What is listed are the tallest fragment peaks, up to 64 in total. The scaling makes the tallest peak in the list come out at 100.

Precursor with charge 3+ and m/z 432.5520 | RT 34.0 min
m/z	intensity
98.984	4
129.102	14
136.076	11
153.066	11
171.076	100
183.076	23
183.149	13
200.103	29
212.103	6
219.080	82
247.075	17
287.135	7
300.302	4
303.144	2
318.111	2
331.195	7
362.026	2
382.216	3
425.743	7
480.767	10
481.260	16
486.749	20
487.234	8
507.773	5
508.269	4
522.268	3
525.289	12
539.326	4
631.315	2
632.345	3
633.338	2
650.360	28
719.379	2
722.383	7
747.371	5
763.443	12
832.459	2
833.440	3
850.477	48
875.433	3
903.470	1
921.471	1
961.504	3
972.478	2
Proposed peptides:
  DMAQSIYRPSK, probability 0.99
Formula: C55H90N16O18S
Source protein: SNW domain-containing protein 1 (Snw1, Q9CSN1)
Organism: Mus musculus
Neutral mass: 1294.634 Da
Matched peaks: 219.080 (a2), 850.477 (y7), 200.103 (internal AQ), 650.360 (y5), 247.075 (b2), 481.260 (y8-NH3^2+), 129.102 (y1-H2O), 763.443 (y6), 525.289 (y9^2+), 136.076 (immonium Y), 480.767 (y8-H2O^2+), 425.743 (y7^2+), 287.135 (internal AQS), 331.195 (y3), 961.504 (y8-NH3), 632.345 (y5-H2O), 832.459 (y7-H2O), 318.111 (b3), 633.338 (y5-NH3)

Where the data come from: Origin (species): Mus musculus. Sample details: material: nuclear extract; extract: GFP-trap immunoprecipitate. Proteins were proteolysed with trypsin. Spectra were acquired by HCD fragmentation; the instrument was Q Exactive HF-X.